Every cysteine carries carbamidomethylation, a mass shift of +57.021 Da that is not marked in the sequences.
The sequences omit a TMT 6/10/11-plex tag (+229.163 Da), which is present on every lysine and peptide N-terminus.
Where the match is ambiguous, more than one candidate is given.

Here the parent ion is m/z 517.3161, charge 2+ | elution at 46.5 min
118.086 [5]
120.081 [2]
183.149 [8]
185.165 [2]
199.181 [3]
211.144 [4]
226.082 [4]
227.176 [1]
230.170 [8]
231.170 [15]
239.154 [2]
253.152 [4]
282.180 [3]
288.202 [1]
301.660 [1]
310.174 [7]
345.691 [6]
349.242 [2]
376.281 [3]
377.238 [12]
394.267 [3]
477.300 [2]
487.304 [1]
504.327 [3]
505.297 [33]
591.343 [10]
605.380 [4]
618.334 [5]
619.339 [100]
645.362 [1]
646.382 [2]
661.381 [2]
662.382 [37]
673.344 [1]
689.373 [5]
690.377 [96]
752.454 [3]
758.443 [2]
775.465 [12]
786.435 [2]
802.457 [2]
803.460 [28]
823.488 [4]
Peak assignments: 118.086 [y1 +V]; 231.170 [y2 +L]; 377.238 [b1 +F]; 505.297 [b2 +Q]; 619.339 [b3 +N]; 690.377 [b4 +A]; 803.460 [b5 +L]; 673.344 [b4-NH3]; 786.435 [b5-NH3]; 349.242 [a1]; 477.300 [a2]; 591.343 [a3]; 662.382 [a4]; 775.465 [a5]; 199.181 [LL-CO internal]; 227.176 [LL internal]; 120.081 [imm F]; 230.170 [intact tag]
Proposed peptide: FQNALLV
Match confidence: tentative, 50%
Other contenders: FQNALIV - tentative, 50%

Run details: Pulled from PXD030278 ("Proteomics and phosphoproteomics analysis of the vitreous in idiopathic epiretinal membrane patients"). The sample originates from Homo sapiens. The enzyme used for digestion was trypsin. The measurements used Orbitrap Exploris 480 as the mass spectrometer and HCD for fragmentation.